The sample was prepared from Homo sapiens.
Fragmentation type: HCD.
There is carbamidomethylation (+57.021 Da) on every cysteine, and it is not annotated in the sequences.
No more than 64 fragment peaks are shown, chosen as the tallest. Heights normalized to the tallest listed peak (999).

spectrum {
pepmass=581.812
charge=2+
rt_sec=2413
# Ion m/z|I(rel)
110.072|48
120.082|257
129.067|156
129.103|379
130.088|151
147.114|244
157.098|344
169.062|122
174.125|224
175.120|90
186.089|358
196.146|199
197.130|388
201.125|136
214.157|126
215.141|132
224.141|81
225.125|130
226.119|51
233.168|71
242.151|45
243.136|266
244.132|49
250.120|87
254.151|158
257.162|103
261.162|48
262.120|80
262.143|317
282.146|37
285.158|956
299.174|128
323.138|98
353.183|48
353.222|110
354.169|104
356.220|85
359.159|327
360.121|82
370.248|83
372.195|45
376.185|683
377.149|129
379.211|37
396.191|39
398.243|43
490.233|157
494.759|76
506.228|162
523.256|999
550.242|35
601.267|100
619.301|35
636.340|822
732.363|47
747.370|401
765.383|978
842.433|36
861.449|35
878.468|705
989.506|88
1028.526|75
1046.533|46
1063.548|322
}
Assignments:
y1: 147.114
y2: 262.143
y3: 376.185
y4: 523.256
y5: 636.340
y6: 765.383
y7: 878.468
y9: 1063.548
b2: 157.098
b3: 285.158
b4: 398.243
y1-NH3: 130.088
y2-H2O: 244.132
y3-NH3: 359.159
y4-NH3: 506.228
y6-H2O: 747.370
y7-NH3: 861.449
y8-NH3: 989.506
y8-H2O²⁺: 494.759
a2: 129.103
a3: 257.162
a4: 370.248
internal-GQ: 186.089
internal-QI-CO: 214.157
internal-IE-CO: 215.141
internal-IE-H2O: 225.125
internal-LF-CO: 233.168
internal-QI: 242.151
internal-IE: 243.136
internal-LF: 261.162
internal-FN: 262.120
internal-GQI: 299.174
internal-IEL: 356.220
internal-FND: 377.149
internal-LFND: 490.233
F immonium: 120.082
Proposed peptides:
  VGQIELFNDK: firm
Modifications: none | Calculated mass: 1161.6030 Da | Matched intensity: 79% | Bonds covered: 9 of 9 | Protein match: Vacuolar protein sorting-associated protein 26A (VPS26A, O75436) | Protein positions: 73-82 | Neutral mass: 1161.609 Da